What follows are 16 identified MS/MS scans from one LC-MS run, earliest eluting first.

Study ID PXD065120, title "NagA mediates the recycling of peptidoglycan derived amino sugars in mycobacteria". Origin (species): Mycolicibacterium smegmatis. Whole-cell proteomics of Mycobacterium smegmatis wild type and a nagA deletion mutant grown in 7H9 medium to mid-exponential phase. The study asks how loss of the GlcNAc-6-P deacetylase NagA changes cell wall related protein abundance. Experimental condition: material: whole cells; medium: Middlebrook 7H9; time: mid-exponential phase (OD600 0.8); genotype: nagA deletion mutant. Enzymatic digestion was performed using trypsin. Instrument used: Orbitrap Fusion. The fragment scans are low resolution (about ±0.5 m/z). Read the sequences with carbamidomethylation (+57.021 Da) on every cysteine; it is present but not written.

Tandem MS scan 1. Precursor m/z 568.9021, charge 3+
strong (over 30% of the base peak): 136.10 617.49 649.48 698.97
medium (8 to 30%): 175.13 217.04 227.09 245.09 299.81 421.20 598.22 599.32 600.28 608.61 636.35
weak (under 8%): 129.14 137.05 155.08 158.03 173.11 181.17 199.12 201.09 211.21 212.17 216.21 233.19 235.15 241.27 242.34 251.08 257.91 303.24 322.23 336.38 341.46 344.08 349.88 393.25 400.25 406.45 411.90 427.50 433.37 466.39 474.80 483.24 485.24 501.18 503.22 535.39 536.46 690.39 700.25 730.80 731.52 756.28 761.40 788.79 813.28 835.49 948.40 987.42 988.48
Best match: EDYPNRDDTNYM[+15.9949]R
Estimated probability: 99%
Precursor error: -0.1 ppm
Share of listed intensity explained: 40%
Identified fragments:
immonium Y 136.10
y1 175.13
a2 217.04
b2-H2O 227.09
b2 245.09
y2 322.23
y3 485.24
b8^2+ 503.22
y4 599.32
y10^2+ 649.48
y5 700.25
y11^2+ 730.80
b8-H2O 987.42
b8-H2O 13C 988.48

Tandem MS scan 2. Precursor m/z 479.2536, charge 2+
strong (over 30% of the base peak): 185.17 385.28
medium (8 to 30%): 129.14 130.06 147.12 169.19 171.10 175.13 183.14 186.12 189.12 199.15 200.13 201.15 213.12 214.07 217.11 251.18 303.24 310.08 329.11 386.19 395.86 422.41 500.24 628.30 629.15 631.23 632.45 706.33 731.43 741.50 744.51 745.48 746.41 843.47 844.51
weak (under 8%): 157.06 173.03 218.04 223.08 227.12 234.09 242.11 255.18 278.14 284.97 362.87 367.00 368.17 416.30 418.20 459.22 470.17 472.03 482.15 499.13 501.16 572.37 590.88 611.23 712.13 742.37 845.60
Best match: TDLQDPIR
Estimated probability: 99%
Precursor error: -0.1 ppm
Share of listed intensity explained: 35%
Identified fragments:
y1-H2O 157.06
y1 175.13
a2 189.12
b2-H2O 199.15
b2 217.11
y3 385.28
y3 13C 386.19
y4 500.24
y4 13C 501.16
y5-NH3 611.23
y5 628.30
y5 13C 629.15
y6 741.50
y6 13C 742.37

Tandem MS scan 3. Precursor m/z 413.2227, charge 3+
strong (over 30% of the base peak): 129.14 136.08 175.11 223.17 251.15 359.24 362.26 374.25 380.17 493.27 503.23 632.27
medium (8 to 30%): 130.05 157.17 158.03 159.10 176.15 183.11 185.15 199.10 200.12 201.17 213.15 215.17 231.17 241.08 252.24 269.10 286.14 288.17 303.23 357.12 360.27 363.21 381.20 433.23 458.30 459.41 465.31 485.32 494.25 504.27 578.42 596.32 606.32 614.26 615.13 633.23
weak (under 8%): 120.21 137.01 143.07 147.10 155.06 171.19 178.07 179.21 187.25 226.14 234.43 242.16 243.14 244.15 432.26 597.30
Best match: HLELIEEAQR
Estimated probability: 99%
Precursor error: +0.0 ppm
Share of listed intensity explained: 51%
Identified fragments:
y1 175.11
a2 223.17
b2 251.15
y2-NH3 286.14
y2 303.23
b6-H2O^2+ 359.24
y3 374.25
b3 380.17
b3 13C 381.20
a4 465.31
b4 493.27
y4 503.23
y4 13C 504.27
b5 606.32
y5 632.27
y5 13C 633.23

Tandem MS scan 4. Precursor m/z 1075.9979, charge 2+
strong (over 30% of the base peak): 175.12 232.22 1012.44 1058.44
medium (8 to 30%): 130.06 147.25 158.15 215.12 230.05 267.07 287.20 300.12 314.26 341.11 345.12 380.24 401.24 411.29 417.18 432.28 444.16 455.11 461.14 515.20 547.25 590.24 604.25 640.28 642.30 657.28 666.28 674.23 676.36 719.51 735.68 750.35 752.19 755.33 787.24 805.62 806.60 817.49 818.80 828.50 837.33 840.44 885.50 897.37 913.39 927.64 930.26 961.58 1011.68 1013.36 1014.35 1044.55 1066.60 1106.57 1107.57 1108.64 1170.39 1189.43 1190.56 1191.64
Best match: TLPDFPSM[+15.9949]WVDM[+15.9949]LAGEPGR
Estimated probability: 90%
Precursor error: -0.0 ppm
Share of listed intensity explained: 23%
Identified fragments:
y1-NH3 158.15
y1 175.12
b2 215.12
y2 232.22
y5 515.20
y8-H2O 828.50
y9 961.58
b10 1190.56
b10 13C 1191.64

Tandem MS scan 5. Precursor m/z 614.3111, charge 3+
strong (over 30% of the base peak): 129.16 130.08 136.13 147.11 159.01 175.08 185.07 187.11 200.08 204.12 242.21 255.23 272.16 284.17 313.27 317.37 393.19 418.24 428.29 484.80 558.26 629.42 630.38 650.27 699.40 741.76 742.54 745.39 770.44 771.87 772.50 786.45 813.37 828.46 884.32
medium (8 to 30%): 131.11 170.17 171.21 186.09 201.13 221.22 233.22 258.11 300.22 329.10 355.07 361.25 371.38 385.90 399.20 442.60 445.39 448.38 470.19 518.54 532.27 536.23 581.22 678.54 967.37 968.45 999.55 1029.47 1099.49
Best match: NPEHGDYATNLALQLGK
Estimated probability: 99%
Precursor error: -0.0 ppm
Share of listed intensity explained: 28%
Identified fragments:
immonium Y 136.13
y1 147.11
y2 204.12
y3-NH3 300.22
y3 317.37
b8^2+ 442.60
y4 445.39
y5 558.26
y6 629.42
b6 650.27
y7 742.54
b7 813.37
b8 884.32
b9-H2O 967.37
b10 1099.49

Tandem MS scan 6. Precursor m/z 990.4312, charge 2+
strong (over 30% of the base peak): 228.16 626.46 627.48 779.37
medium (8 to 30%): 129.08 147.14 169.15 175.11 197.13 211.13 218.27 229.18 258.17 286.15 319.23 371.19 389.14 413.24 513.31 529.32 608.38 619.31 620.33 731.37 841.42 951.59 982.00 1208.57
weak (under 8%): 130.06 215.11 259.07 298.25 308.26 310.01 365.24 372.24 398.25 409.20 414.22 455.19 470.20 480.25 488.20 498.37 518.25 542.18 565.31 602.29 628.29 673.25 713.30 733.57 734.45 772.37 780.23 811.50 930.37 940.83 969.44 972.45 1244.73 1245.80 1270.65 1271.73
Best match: VPMGSDGGAWAGDPETNYR
Estimated probability: 90%
Precursor error: -0.0 ppm
Share of listed intensity explained: 37%
Identified fragments:
a2 169.15
y1 175.11
b2 197.13
b7-H2O 626.46
b7-H2O 13C 627.48
a8 673.25
b9 772.37
y6 779.37
y6 13C 780.23
a10 930.37
y18^2+ 940.83
y8 951.59
y10 1208.57

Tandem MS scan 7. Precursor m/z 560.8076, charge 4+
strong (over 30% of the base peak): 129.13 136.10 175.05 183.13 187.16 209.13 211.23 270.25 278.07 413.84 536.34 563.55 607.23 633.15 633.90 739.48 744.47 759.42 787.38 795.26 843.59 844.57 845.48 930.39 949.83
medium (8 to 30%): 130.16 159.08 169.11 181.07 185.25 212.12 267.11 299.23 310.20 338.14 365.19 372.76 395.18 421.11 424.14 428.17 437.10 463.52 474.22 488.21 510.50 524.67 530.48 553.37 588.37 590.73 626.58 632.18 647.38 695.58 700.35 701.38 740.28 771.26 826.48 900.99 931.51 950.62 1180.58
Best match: KTLPLVAEHAHIWHAFVDR
Estimated probability: 99%
Precursor error: -0.1 ppm
Share of listed intensity explained: 38%
Identified fragments:
immonium W 159.08
y1 175.05
y6^2+ 372.76
y11^3+ 463.52
y13^3+ or b10^2+ 530.48
y4 or b5-NH3 536.34
b5 553.37
y14^3+ 563.55
y5 607.23
y10^2+ 626.58
y6 744.47
y12^2+ 759.42
y13^2+ 795.26
y14^2+ 844.57
y15^2+ 900.99
y7 930.39
y7 13C 931.51
y16^2+ 949.83
y9 1180.58

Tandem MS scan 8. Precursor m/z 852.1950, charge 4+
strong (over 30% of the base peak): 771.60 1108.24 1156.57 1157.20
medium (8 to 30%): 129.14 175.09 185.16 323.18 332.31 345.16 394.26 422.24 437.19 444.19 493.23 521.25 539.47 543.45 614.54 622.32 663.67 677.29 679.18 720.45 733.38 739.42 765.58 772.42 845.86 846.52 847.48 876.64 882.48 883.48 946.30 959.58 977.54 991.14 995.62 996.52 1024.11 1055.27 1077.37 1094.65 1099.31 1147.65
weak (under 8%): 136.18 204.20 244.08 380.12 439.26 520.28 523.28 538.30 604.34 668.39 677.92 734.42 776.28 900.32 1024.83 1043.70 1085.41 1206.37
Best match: QGPGVVTAGDIVPPAGVTVHNPDMHIATLNDKGK
Estimated probability: 90%
Precursor error: -0.1 ppm
Share of listed intensity explained: 53%
Identified fragments:
y1-H2O 129.14
y2 204.20
b4-NH3 323.18
y3 332.31
b5-NH3 422.24
b5 439.26
b6-H2O 520.28
b6-NH3 521.25
b6 538.30
y11^2+ 614.54
b7-NH3 622.32
y13^2+ 720.45
a9 or y21^3+ 739.42
y22^3+ 771.60
y8 846.52
y8 13C 847.48
b10 882.48
b10 13C 883.48
y17^2+ 946.30
y9 959.58
b11-H2O 977.54
b11 or y18^2+ 995.62
b12 1094.65
y21-H2O^2+ 1099.31
y21^2+ 1108.24
y22^2+ 1156.57
y23^2+ 1206.37

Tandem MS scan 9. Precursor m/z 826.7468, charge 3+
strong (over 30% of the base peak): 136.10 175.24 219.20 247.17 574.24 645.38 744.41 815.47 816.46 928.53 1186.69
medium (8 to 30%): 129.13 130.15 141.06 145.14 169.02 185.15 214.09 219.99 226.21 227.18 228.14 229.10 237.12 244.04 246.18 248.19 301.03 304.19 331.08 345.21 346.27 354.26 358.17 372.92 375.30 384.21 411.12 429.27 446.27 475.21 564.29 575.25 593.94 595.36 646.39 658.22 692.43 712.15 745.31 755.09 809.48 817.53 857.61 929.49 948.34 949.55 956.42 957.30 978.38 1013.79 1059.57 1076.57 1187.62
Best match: VFVEPQQGATYSDQLAVAQAAER
Estimated probability: 99%
Precursor error: -0.0 ppm
Share of listed intensity explained: 53%
Identified fragments:
immonium Y 136.10
y1 175.24
a2 219.20
b2 247.17
y2 304.19
b3 346.27
y3-NH3 358.17
y7^2+ 372.92
y3 375.30
y4-NH3 429.27
y4 446.27
b4 475.21
y5 574.24
y5 13C 575.25
y6 645.38
y6 13C 646.39
b13^2+ 712.15
y7 744.41
y7 13C 745.31
y8 815.47
y8 13C 816.46
y9 928.53
y9 13C 929.49
b9 956.42

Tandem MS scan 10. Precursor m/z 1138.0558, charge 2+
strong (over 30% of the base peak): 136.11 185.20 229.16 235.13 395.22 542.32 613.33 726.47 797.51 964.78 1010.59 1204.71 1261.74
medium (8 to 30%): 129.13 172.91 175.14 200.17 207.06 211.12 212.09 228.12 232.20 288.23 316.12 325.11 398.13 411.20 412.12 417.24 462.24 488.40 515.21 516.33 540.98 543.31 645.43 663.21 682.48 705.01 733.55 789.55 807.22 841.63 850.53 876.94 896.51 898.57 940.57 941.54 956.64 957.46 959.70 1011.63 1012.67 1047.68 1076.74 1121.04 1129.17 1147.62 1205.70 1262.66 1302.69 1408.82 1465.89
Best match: YAINNSFGFGGHNVALAFGRY
Estimated probability: 99%
Precursor error: +0.0 ppm
Share of listed intensity explained: 60%
Identified fragments:
a2 207.06
b2 235.13
y3 395.22
b4 462.24
y4 542.32
y4 13C 543.31
y5 613.33
b6-H2O 645.43
b6 663.21
y13^2+ 705.01
y6 726.47
y14^2+ 733.55
y7 797.51
y15^2+ 807.22
y16-H2O^2+ 841.63
y16^2+ or b8-NH3 850.53
y8 896.51
y18^2+ 964.78
y9 1010.59
y9 13C 1011.63
b20^2+ or y20-H2O^2+ 1047.68
p-H2O^2+ 1129.17
y10 1147.62
y11 1204.71
y11 13C 1205.70
y12 1261.74
y12 13C 1262.66
y13 1408.82
y14 1465.89

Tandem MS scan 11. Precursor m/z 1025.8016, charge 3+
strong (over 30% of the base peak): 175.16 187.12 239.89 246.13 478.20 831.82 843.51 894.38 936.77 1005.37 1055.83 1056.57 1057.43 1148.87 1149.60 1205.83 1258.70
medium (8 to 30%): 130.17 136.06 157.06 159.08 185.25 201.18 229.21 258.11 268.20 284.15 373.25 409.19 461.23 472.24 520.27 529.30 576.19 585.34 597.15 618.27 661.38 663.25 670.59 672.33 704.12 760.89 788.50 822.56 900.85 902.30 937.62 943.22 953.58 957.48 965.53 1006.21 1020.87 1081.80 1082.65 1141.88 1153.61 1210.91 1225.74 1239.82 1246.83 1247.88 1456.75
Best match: ADADFM[+15.9949]IWTHADNVEALQSTYSDFRR
Estimated probability: 99%
Precursor error: +0.0 ppm
Share of listed intensity explained: 41%
Identified fragments:
immonium Y 136.06
y1-H2O 157.06
y1 175.16
b2 187.12
y3^2+ 239.89
b3 258.11
b4 373.25
y3-NH3 461.23
y3 478.20
b5 520.27
y17^3+ 670.59
y11^2+ 672.33
y18^3+ 704.12
y6 or y14^2+ 843.51
y15^2+ 900.85
y16^2+ 936.77
y17^2+ 1005.37
y18^2+ 1055.83
b19-H2O^2+ 1057.43
y19^2+ 1148.87

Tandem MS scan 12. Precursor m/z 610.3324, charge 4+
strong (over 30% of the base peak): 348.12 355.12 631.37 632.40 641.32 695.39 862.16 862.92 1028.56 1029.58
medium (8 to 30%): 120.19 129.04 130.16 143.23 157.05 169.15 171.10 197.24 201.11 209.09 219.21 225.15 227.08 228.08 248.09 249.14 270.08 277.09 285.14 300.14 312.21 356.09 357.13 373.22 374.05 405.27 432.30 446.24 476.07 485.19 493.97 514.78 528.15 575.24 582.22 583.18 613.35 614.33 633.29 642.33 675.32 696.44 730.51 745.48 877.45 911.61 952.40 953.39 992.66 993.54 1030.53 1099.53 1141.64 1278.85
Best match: IGVAEFVPEFAHLPSVLGEGNKK
Estimated probability: 99%
Precursor error: -0.0 ppm
Share of listed intensity explained: 38%
Identified fragments:
immonium F 120.19
y1-H2O 129.04
b2 171.10
b3 270.08
y7^2+ 373.22
y4 446.24
y10^2+ 514.78
y5 575.24
y6-H2O 614.33
y6 632.40
y6 13C 633.29
y13^2+ 675.32
y7 745.48
y16^2+ 862.16
y17^2+ 911.61
y10 1028.56
y10 13C 1029.58
y11 1141.64
y12 1278.85

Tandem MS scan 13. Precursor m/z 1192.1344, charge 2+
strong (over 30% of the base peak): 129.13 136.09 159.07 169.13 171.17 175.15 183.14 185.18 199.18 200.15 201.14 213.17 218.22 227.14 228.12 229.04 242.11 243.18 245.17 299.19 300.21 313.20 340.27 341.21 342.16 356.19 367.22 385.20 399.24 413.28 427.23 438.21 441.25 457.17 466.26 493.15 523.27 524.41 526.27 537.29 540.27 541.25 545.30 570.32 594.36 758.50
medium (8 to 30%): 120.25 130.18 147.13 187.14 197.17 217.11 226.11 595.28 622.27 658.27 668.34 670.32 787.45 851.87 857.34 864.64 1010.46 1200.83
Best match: AQVVAGLPGGTLDEAFAQIGELAR
Estimated probability: 90%
Precursor error: -0.0 ppm
Share of listed intensity explained: 21%
Identified fragments:
immonium F 120.25
y1 175.15
b2-NH3 183.14
b2 200.15
y2-H2O 228.12
b3 299.19
b6 526.27
y5 545.30
b7-NH3 622.27
y6 658.27
y8 857.34

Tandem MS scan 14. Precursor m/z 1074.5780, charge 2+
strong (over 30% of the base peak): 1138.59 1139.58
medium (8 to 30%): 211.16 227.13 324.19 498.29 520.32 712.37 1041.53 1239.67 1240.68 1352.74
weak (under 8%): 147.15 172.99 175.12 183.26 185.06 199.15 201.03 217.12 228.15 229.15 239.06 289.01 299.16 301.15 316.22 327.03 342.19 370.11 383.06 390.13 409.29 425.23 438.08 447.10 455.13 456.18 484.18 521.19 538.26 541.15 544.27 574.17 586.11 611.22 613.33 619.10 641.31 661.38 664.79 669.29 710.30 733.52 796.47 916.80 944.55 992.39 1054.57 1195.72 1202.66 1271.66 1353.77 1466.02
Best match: GDDGQPLLLTPPPWYPILR
Estimated probability: 99%
Precursor error: -0.0 ppm
Share of listed intensity explained: 51%
Identified fragments:
b2 172.99
y1 175.12
b4-H2O 327.03
b5-H2O 455.13
y4 498.29
y5 661.38
y12^2+ 733.52
b8 796.47
y7 944.55
b10-H2O 992.39
y8 1041.53
y9 1138.59
y9 13C 1139.58
y10 1239.67
y10 13C 1240.68
y11 1352.74
y11 13C 1353.77

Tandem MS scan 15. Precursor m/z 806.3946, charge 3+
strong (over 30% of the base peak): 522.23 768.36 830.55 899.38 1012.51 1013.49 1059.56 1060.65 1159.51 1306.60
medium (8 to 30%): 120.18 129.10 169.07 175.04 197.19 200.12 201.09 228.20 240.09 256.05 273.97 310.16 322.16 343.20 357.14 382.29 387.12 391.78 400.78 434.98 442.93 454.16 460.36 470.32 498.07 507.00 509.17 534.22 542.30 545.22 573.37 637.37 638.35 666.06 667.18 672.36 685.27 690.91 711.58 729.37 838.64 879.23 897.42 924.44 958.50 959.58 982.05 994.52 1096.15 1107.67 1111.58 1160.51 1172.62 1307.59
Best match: EKASEGTPVIVFFDEMDSIFR
Estimated probability: 99%
Precursor error: -0.0 ppm
Share of listed intensity explained: 42%
Identified fragments:
immonium F 120.18
y1 175.04
b2-H2O 240.09
y2 322.16
b8^2+ 400.78
b10^2+ or y8^2+ 507.00
y4 522.23
b5 545.22
y5 637.37
b7-H2O 685.27
y6 768.36
y7 897.42
b9 899.38
b10-H2O 994.52
y8 or b10 1012.51
b11 1111.58
y9 1159.51
y9 13C 1160.51
y10 1306.60
y10 13C 1307.59

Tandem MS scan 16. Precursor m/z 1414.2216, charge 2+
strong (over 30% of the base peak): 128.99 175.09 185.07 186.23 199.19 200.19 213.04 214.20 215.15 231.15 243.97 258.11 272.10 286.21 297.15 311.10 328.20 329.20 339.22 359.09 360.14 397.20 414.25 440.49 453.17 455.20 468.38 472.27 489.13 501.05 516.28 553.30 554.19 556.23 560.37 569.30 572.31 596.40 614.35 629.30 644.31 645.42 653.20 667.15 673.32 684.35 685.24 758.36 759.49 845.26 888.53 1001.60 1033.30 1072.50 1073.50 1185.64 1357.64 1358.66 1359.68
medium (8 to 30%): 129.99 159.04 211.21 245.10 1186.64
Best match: ALTEQAAPFDEALLGDLALEDQLLDR
Estimated probability: 99%
Precursor error: -0.0 ppm
Share of listed intensity explained: 31%
Identified fragments:
y1 175.09
b2 185.07
a3 258.11
b3 286.21
b4-H2O 397.20
y4 516.28
b6 614.35
y5 644.31
y6 759.49
y7 888.53
y8 1001.60
y9 1072.50
y9 13C 1073.50
y10 1185.64
y10 13C 1186.64
y12 or b13 1357.64